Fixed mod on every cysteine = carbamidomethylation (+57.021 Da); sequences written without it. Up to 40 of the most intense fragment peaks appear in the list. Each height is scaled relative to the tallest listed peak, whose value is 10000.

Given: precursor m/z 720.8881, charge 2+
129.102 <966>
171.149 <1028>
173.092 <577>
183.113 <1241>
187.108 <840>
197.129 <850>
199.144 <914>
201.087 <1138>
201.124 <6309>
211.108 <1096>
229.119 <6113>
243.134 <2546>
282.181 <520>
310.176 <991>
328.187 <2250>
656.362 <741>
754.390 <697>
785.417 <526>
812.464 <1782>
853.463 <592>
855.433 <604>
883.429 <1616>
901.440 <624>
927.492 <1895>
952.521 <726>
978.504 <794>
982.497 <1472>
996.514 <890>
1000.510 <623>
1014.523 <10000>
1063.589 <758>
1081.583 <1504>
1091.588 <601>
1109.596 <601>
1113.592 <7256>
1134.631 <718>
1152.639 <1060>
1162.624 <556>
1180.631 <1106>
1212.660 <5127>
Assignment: EVVVSDRPGGIAEL
Conf.: firm
Calculated mass: 1439.7620 Da
Precursor error: -0.3 ppm
Matched intensity: 81%
Bonds covered: 9 of 13
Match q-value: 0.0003
Protein's organism: Caenorhabditis elegans
Measured neutral mass: 1439.762 Da
Residues the ladder does not order: E1-V2, P8-G10, E13-L14
Peak annotations: {"internal VV-CO": 171.149, "internal AE-CO": 173.092, "internal VS": 187.108, "internal VV": 199.144, "internal AE": 201.087, "a2": 201.124, "b2-H2O": 211.108, "b2": 229.119, "y2-H2O": 243.134, "b3-H2O": 310.176, "b3": 328.187, "y7": 656.362, "b7": 785.417, "y8": 812.464, "y9": 927.492, "b10-H2O": 978.504, "b10": 996.514, "y10": 1014.523, "b11-H2O": 1091.588, "b11": 1109.596, "y11": 1113.592, "a12": 1152.639, "b12-H2O": 1162.624, "b12": 1180.631, "y12": 1212.660}

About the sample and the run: Organism: Caenorhabditis elegans. Experimental condition: strain: syp-4::ha(ie29); gfp::cosa-1(meIs8); genotype: HA-tagged SYP-4, GFP-tagged COSA-1; material: meiotic nuclei from germline; time: young adult (48 hours after L1); medium: peptone-enriched nematode growth medium with E. coli OP50; treatment: bait: anti-HA antibody (SYP-4::HA); extract: anti-HA immunoprecipitation, in-gel digestion. Protease: chymotrypsin.